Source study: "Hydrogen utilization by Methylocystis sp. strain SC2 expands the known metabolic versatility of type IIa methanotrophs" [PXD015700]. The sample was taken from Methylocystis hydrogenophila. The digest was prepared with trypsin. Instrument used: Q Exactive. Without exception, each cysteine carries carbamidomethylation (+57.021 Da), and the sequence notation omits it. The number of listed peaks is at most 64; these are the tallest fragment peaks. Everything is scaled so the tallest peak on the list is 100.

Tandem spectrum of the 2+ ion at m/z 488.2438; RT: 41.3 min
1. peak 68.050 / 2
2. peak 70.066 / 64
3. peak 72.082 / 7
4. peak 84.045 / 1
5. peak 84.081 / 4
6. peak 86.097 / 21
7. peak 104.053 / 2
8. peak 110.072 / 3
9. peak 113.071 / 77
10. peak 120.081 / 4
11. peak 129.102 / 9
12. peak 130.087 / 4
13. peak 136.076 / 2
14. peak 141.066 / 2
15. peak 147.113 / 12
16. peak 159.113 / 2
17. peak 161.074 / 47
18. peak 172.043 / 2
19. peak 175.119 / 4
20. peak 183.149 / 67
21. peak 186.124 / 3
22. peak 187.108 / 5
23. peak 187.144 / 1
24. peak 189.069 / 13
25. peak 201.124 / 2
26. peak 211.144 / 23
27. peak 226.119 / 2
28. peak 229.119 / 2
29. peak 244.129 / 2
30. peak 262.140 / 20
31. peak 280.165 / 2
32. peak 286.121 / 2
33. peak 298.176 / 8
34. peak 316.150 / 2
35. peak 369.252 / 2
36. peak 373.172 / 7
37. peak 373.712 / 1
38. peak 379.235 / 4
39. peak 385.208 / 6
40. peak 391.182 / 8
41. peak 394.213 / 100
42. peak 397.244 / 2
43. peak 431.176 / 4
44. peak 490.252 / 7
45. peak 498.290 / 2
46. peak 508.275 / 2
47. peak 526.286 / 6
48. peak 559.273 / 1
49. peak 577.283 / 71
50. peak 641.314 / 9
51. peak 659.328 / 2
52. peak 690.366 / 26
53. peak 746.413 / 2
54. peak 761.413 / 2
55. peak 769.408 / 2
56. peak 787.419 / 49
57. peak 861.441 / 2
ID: GMPISVEDK 99%
Calculated mass: 974.4743 Da
Mass error: -1.3 ppm
Order not fixed by the main ion series: G1-M2
Labelled peaks: [(70.066, "immonium P"), (72.082, "immonium V"), (84.045, "immonium E-H2O"), (84.081, "immonium K-NH3"), (86.097, "immonium L/I"), (104.053, "immonium M"), (129.102, "y_1-H2O"), (130.087, "y_1-NH3"), (147.113, "y_1"), (159.113, "int(SV-CO)"), (161.074, "a_2"), (183.149, "int(PI-CO)"), (187.108, "int(SV)"), (189.069, "b_2"), (201.124, "int(IS)"), (211.144, "int(PI)"), (229.119, "int(VE)"), (244.129, "y_2-H2O"), (262.140, "y_2"), (280.165, "int(PIS-H2O)"), (286.121, "b_3"), (298.176, "int(PIS)"), (316.150, "int(SVE)"), (373.172, "y_3-H2O"), (385.208, "y_7-H2O 2+"), (391.182, "y_3"), (394.213, "y_7 2+"), (397.244, "int(PISV)"), (431.176, "int(SVED)"), (490.252, "y_4"), (526.286, "int(PISVE)"), (559.273, "y_5-H2O"), (577.283, "y_5"), (641.314, "int(PISVED)"), (690.366, "y_6"), (769.408, "y_7-H2O"), (787.419, "y_7")]